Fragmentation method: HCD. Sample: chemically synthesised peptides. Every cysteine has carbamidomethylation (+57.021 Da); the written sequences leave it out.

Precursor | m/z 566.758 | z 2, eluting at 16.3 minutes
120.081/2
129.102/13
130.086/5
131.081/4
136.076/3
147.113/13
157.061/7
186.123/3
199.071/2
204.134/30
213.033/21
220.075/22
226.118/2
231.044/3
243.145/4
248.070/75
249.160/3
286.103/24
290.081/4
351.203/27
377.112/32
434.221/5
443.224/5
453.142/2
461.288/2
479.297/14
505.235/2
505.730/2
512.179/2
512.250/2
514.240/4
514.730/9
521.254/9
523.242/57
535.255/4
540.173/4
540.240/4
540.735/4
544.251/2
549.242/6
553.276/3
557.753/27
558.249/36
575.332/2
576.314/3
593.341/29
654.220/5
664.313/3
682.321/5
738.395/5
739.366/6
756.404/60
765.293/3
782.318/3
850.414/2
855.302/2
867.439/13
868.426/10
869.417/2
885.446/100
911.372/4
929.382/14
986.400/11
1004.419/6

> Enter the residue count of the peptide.
It contains 9 residues.

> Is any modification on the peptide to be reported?
No modification to report.

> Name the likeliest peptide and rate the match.
SCEYNKFGK (99%)

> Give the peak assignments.
F immonium: 120.081
y1-H2O: 129.102
y1-NH3: 130.086
Y immonium: 136.076
y1: 147.113
y2-H2O: 186.123
y2: 204.134
a2: 220.075
int(NK): 243.145
b2: 248.070
int(CE): 290.081
y3: 351.203
b3: 377.112
y7-H2O^2+: 434.221
y7^2+: 443.224
int(CEY): 453.142
y4-H2O: 461.288
y4: 479.297
a4: 512.179
y8-H2O^2+: 514.240
y8-NH3^2+: 514.730
y8^2+: 523.242
b4: 540.173
int(YNKF): 553.276
precursor-H2O^2+: 557.753
precursor-NH3^2+: 558.249
y5-NH3: 576.314
y5: 593.341
b5: 654.220
y6: 756.404
b6-NH3: 765.293
b6: 782.318
y7-H2O: 867.439
y7-NH3: 868.426
y7: 885.446
b7-H2O: 911.372
b7: 929.382
b8: 986.400

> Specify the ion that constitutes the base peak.
The identity of the m/z 885.446 peak is y7: the last 7 residues (EYNKFGK), charge 1+.